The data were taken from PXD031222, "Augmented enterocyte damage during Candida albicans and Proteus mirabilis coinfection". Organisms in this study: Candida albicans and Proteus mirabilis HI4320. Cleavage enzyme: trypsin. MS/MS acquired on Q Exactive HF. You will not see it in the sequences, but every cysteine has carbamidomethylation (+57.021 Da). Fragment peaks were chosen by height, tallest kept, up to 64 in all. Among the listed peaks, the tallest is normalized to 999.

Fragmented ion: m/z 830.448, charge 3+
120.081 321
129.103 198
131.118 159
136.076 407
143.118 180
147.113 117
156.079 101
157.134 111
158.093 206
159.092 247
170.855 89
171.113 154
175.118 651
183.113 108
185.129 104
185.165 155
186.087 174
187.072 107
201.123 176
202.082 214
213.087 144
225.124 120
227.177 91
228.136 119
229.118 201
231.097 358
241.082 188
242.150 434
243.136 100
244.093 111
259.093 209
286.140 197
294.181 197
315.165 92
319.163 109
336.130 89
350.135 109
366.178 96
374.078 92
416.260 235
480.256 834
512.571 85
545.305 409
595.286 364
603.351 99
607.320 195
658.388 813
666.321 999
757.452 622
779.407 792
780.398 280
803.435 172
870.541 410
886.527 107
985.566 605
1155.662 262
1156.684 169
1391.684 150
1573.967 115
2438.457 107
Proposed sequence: LQVEHPVTEETAGIDLVIEQLR [99%]
Modifications: none
Elemental formula: C109H181N29O37
Matched intensity: 38%
Cleavages seen: 12 of 21
Species: Proteus mirabilis
Measured neutral mass: 2488.322 Da
Peak assignments:
158.093	y1-17
175.118	y1
225.124	b2-17
242.150	b2
286.140	internal GID
366.178	internal VEH
416.260	y3
545.305	y4
607.320	b5
658.388	y5
757.452	y6
803.435	b7
870.541	y7
985.566	y8
1155.662	y10
1391.684	b13